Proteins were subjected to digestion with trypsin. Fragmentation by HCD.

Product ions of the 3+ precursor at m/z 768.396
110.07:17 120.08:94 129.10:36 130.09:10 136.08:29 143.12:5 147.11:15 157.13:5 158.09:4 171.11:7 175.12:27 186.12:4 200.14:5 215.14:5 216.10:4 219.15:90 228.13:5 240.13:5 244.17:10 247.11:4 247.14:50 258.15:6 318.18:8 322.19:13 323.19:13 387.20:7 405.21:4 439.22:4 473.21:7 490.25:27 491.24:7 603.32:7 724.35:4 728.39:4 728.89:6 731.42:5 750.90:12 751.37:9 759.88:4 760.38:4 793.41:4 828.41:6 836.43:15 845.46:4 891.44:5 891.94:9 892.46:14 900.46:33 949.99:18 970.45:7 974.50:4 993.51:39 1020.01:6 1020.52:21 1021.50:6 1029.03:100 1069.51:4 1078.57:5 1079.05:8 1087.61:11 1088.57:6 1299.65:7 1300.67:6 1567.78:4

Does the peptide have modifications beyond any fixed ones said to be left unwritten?
No modification to report.

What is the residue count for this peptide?
A total of 20 residues.

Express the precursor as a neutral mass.
2302.166 Da, where the mass equals 3 times (m/z − 1.00728).

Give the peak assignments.
120.08 = immonium F; 143.12 = internal VA-28; 158.09 = y1-17; 171.11 = internal VA; 175.12 = y1; 200.14 = internal VQ-28; 216.10 = internal QS; 219.15 = a2; 228.13 = internal VQ; 240.13 = internal VAS-18; 247.14 = b2; 258.15 = internal VAS; 318.18 = b3; 387.20 = b4-18; 405.21 = b4; 473.21 = y4-17; 490.25 = y4; 603.32 = y5; 728.39 = y12(2+); 728.89 = y12(2+)+i; 731.42 = y6; 836.43 = y14(2+); 845.46 = y7; 891.44 = y15-18(2+); 891.94 = y15-17(2+); 900.46 = y15(2+); 949.99 = y16(2+); 974.50 = y8; 993.51 = y17(2+); 1020.01 = y18-18(2+); 1020.52 = y18-17(2+); 1029.03 = y18(2+); 1078.57 = y19(2+); 1087.61 = y9; 1567.78 = y13-17

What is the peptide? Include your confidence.
  FVASVQSERPDLENKIPSMR, firm

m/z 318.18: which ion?
The peak at m/z 318.18 is b3: the first 3 residues (FVA), charge 1+.

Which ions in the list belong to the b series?
b2, b3 and b4.